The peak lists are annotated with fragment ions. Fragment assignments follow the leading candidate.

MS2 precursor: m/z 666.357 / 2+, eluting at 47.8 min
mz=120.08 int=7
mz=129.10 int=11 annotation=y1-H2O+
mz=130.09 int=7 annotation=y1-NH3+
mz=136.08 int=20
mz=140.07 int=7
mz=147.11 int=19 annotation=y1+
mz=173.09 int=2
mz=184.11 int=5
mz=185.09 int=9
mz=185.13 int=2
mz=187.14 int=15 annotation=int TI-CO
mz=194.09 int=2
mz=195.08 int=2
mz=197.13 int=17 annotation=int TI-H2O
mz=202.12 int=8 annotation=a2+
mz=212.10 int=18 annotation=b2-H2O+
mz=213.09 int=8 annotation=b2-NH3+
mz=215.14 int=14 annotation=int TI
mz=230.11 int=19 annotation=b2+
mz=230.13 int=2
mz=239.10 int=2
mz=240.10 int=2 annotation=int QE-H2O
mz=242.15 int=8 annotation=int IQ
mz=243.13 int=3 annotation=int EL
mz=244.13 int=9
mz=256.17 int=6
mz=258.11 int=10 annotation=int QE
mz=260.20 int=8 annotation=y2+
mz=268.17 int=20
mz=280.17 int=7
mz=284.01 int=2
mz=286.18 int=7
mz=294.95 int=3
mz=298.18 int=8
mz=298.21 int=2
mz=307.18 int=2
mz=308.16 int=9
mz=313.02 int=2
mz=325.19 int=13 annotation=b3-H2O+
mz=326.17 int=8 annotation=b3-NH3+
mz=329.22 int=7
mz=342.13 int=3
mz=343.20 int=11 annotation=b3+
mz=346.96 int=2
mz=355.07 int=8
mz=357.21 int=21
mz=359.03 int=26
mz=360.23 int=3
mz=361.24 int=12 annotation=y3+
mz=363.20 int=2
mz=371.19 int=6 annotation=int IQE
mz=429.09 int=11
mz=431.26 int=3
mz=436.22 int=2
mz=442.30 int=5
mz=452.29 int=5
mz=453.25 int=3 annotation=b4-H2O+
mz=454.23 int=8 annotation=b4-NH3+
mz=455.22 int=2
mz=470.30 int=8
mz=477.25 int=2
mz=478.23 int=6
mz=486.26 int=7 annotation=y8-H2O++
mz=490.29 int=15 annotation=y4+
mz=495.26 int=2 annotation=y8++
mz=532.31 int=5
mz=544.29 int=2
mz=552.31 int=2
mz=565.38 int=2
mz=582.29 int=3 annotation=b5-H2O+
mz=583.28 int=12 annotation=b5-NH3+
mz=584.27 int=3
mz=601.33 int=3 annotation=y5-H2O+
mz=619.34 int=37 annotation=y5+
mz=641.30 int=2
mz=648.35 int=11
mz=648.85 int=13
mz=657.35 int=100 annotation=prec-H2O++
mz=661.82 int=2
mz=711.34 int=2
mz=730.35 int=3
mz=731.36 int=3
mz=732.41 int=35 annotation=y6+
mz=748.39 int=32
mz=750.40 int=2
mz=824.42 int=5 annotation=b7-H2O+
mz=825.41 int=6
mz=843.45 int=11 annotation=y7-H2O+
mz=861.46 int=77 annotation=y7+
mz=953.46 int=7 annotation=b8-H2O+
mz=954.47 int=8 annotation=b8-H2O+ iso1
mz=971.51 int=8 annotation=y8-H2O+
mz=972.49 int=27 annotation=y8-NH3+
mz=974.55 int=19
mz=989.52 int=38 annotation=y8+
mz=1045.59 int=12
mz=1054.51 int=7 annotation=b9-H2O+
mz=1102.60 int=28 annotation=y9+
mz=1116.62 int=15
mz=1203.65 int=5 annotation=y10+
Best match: QTIQELEETLK
Chance of being right: 0.99
PTMs: none
Formula: C57H98N14O22
Theoretical neutral mass: 1330.6980 Da
Matched intensity: 63%
Bond coverage: 10 of 10
Taxon: Homo sapiens
Residues the ladder does not order: none

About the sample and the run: The sample material stems from Homo sapiens. MS2 fragmentation method: HCD.